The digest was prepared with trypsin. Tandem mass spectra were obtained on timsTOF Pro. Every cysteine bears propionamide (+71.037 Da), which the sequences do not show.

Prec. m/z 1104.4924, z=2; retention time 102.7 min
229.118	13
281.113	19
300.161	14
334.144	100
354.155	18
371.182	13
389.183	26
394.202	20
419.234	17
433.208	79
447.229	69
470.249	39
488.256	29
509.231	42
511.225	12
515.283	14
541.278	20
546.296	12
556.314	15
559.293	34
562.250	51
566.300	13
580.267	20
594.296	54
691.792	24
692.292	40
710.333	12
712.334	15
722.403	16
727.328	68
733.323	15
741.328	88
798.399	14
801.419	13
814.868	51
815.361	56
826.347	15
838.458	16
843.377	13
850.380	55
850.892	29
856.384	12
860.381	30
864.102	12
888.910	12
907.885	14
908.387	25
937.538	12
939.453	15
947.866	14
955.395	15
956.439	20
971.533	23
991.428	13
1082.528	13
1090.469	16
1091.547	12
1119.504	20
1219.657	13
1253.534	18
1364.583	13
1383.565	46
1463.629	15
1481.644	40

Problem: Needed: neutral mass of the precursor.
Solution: The value is 2206.970 Da, the product of (m/z − 1.00728) and 2.

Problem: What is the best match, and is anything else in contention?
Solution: TVGMVAGDEETYEVFADLFD
Posterior probability: 0.99

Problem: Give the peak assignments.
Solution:
- 281.113: y2
- 394.202: y3
- 509.231: y4
- 580.267: y5
- 727.328: y6
- 389.183: b4
- 488.256: b5
- 559.293: b6
- 860.381: b9
- 1090.469: b11
- 1253.534: b12
- 1481.644: b14
- 562.250: y5-H2O
- 371.182: b4-H2O
- 470.249: b5-H2O
- 541.278: b6-H2O
- 1364.583: b13-H2O
- 1463.629: b14-H2O
- 433.208: int VFAD

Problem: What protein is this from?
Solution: Creatine kinase U-type, mitochondrial (CKMT1A, P12532), residues 104 to 123.

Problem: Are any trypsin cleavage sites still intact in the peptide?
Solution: None present.

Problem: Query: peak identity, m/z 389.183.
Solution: The ion b4 accounts for m/z 389.183: the first 4 residues (TVGM), charge 1+.